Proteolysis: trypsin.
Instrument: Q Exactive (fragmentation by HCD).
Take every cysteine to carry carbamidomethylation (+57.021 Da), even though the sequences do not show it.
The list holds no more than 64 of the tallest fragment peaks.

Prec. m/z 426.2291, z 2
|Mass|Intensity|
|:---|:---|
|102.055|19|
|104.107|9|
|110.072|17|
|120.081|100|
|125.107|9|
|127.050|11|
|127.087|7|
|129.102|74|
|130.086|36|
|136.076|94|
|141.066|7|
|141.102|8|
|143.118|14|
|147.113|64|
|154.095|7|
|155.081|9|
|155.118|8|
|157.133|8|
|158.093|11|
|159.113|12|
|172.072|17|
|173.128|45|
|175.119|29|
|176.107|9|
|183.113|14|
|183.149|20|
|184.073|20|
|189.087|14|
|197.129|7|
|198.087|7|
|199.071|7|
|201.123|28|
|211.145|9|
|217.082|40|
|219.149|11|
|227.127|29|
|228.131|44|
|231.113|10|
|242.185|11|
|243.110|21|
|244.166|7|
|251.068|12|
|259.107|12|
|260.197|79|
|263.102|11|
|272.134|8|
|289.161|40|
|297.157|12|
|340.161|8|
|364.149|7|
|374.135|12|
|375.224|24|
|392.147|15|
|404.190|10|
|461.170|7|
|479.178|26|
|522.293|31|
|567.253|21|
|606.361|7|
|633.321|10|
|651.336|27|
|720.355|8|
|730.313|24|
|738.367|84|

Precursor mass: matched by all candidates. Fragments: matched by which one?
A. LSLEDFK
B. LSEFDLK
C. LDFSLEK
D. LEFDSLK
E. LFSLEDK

Selected: B, LSEFDLK. Matched b and y ion counts: 4 for A, 7 for B, 2 for C, 3 for D and 2 for E.

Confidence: 99%
Interpreted peaks: [(102.055, "E immonium"), (120.081, "F immonium"), (129.102, "y1-H2O"), (130.086, "y1-NH3"), (147.113, "y1"), (173.128, "a2"), (183.113, "b2-H2O"), (201.123, "b2"), (242.185, "y2-H2O"), (260.197, "y2"), (364.149, "internal SEF"), (374.135, "internal EFD-H2O"), (375.224, "y3"), (392.147, "internal EFD"), (479.178, "internal SEFD"), (522.293, "y4"), (633.321, "y5-H2O"), (651.336, "y5"), (720.355, "y6-H2O"), (738.367, "y6")]